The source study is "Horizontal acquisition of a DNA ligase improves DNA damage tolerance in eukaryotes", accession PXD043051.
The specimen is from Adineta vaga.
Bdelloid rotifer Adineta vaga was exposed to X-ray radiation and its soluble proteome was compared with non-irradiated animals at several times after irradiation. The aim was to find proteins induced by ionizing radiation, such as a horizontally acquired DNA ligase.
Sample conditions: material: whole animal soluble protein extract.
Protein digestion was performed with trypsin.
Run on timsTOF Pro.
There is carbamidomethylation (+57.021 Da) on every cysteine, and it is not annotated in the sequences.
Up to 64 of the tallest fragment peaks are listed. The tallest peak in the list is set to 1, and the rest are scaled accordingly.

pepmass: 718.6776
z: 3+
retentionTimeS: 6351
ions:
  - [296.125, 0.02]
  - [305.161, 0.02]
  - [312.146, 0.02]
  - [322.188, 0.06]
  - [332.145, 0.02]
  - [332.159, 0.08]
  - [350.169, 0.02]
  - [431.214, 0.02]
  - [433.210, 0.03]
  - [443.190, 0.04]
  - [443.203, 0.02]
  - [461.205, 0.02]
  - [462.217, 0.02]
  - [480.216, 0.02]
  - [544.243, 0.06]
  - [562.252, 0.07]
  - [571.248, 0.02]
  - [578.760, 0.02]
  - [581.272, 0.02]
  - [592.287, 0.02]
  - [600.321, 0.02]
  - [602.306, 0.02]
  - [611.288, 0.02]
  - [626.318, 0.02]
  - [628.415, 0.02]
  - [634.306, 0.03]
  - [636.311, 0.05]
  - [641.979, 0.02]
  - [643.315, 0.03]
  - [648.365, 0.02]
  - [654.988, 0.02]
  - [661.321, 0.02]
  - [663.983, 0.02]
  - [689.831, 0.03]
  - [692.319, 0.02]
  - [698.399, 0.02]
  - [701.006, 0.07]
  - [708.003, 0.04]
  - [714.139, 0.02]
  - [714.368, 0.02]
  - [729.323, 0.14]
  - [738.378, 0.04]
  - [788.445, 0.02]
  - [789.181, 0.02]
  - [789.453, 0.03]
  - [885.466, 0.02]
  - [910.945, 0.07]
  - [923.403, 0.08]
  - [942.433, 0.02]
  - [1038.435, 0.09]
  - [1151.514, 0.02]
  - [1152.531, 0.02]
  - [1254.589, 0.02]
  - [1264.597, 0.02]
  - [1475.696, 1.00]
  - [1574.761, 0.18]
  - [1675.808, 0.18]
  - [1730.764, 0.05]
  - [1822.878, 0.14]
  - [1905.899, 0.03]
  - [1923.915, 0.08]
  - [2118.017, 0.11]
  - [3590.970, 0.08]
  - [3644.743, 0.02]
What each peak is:
- 305.161: y2-NH3
- 322.188: y2
- 332.145: b3
- 332.159: internal TTF-H2O
- 350.169: internal TTF
- 461.205: b4-H2O
- 562.252: b5-H2O
- 641.979: y16(3+)
- 661.321: b6-H2O
- 729.323: y5
- 923.403: y7
- 1038.435: y8
- 1151.514: y9
- 1264.597: y10
- 1475.696: y12
- 1574.761: y13
- 1675.808: y14
- 1822.878: y15
- 1905.899: y16-H2O
- 1923.915: y16
Candidates, best first: {"ETTFTVPNLLDGHEYDFR": "99%"}
Matched intensity: 64%; Backbone bonds with an ion: 11 of 17; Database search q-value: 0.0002